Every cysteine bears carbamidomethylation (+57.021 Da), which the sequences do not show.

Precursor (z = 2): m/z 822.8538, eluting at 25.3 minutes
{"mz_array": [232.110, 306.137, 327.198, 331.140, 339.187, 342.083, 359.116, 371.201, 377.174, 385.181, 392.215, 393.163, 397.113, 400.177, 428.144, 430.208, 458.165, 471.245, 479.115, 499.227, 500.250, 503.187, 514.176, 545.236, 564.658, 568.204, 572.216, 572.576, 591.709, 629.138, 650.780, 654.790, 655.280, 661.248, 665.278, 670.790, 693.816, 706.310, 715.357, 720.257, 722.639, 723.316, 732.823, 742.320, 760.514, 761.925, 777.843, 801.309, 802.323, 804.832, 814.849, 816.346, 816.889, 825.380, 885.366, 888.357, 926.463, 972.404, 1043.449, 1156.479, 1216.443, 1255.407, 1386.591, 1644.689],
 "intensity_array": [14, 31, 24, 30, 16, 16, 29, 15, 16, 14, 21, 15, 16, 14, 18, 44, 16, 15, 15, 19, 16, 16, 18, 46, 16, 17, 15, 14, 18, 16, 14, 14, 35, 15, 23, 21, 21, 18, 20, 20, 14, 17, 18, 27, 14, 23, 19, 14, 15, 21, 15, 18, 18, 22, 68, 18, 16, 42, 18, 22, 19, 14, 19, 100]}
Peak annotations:
232.110 → a2
331.140 → b3
430.208 → b4
545.236 → b5
655.280 → b7-H2O
665.278 → y5
742.320 → b8-H2O
885.366 → y7
972.404 → y8
1043.449 → y9
1644.689 → parent
Ranked matches: {"VCAVDGASGYCLGCR": 0.99}
Modified residues: only the fixed ones; Mass error: +4.6 ppm; Explained intensity: 32%; Protein match: DUF1289 domain-containing protein (CCNA_01366, A0A0H3C6C6); Organism: Caulobacter vibrioides; Measured neutral mass: 1643.693 Da; Order not fixed by the main ion series: V1-A3, G9-Y10, C11-R15

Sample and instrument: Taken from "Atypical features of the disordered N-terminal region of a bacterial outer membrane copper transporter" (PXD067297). The sample was taken from Caulobacter vibrioides NA1000. Proteolysis: trypsin. The spectra were recorded on timsTOF Pro.